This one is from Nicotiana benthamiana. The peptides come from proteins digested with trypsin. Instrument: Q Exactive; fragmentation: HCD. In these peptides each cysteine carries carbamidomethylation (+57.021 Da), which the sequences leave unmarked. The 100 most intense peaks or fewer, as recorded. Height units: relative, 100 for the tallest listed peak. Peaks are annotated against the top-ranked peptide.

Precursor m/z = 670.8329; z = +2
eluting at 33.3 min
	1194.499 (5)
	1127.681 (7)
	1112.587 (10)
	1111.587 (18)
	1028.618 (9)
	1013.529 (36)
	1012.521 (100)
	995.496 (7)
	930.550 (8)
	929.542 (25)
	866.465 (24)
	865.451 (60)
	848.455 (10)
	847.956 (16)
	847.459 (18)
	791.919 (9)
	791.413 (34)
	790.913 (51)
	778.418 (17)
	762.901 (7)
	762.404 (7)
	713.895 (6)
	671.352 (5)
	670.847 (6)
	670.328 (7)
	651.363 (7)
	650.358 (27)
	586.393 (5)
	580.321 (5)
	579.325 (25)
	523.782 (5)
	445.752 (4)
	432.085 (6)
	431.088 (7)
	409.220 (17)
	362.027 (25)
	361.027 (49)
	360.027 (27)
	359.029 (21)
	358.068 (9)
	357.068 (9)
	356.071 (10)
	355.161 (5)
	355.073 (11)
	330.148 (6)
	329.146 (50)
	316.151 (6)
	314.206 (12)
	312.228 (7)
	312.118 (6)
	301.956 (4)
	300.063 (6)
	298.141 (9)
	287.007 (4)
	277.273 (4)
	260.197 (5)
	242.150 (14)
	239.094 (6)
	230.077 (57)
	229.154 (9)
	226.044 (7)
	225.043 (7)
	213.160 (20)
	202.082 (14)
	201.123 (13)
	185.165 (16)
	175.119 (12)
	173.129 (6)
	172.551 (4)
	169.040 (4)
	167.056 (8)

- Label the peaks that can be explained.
  175.119 (y1), 409.220 (y3), 579.325 (y5), 650.358 (y6), 778.418 (y7), 865.451 (y8), 1012.521 (y9), 1111.587 (y10), 230.077 (b2), 329.146 (b3), 995.496 (y9-NH3), 312.118 (b3-NH3), 202.082 (a2), 173.129 (int. IS-CO), 201.123 (int. IS), 242.150 (int. AGI), 330.148 (b3 M+1), 651.363 (y6 M+1), 1013.529 (y9 M+1), 1112.587 (y10 M+1)

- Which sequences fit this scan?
  NDVFSQAGISFR
Confidence in the match: very strong

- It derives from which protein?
  Uncharacterized protein LOC104213483 (LOC104213483, A0A1U7V8L7, Nicotiana sylvestris), residues 220 to 231 (shared; other genes: 1).

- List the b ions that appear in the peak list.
  b2 and b3.